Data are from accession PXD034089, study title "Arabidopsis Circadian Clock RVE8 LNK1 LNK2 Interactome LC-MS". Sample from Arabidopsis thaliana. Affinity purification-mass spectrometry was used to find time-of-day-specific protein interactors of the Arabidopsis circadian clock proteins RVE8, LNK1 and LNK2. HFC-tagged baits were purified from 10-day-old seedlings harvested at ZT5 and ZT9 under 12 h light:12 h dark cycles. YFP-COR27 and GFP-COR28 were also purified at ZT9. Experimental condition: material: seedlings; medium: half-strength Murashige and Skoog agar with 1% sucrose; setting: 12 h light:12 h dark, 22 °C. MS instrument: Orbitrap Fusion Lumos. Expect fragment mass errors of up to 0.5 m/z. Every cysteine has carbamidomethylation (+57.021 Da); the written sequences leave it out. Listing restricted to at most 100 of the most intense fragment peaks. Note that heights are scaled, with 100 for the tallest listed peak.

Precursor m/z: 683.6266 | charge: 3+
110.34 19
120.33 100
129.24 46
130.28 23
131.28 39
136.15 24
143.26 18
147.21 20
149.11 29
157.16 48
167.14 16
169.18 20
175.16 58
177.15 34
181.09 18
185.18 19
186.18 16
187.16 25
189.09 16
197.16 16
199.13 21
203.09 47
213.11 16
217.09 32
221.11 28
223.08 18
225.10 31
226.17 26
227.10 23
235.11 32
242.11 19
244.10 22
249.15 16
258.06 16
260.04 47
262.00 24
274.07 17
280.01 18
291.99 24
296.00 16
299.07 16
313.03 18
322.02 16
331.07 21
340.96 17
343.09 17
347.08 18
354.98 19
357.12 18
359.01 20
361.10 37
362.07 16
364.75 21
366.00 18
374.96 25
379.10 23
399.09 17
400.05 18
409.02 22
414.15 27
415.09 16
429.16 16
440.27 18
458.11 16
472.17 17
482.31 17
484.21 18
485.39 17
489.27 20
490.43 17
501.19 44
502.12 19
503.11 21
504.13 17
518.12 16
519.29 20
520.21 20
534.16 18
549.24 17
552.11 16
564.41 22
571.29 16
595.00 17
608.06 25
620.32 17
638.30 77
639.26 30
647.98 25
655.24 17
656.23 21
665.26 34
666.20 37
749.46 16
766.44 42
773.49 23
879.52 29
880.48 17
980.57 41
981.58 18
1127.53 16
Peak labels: Imm-F 120.33 | y1-18 157.16 | y1 175.16 | b2 203.09 | b3-18 242.11 | b3 260.04 | y2 262.00 | y5-98 501.19 | y5-98 M+1 502.12 | y6-98 638.30 | y6-98 M+1 639.26 | y7-98 766.44 | y8-98 879.52 | y8-98 M+1 880.48
Sequences that fit: {"SDGFSENSFTLQHS[+79.9663]GISR": "50%", "SDGFSENSFTLQHSGIS[+79.9663]R": "45%"}
The site of the modification is ambiguous.
Source protein: Protein LNK1 (LNK1, A8MQN2) | Protein positions: 307-324 | Organism: Arabidopsis thaliana | Measured neutral mass: 2047.858 Da